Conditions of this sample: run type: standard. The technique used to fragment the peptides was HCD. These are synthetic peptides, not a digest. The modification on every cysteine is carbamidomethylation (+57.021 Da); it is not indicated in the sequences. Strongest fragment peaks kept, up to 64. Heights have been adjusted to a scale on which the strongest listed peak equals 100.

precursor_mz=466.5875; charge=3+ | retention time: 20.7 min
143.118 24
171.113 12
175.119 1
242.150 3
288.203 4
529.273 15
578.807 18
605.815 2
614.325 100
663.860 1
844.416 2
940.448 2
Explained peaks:
  175.119 y1 +R
  288.203 y2 +L
  844.416 y7
  529.273 y9++ +GR
  578.807 y10++ +V
  614.325 y11++ +A
  663.860 y12++ +V
  171.113 b2 +AV
  242.150 b3 +A
  605.815 y11-NH3++
  143.118 a2
Rank 1: AVAVGRPSNEELR (confidence 99%)
Mods: none | Precursor error: -1.1 ppm | Bond coverage: 7 of 12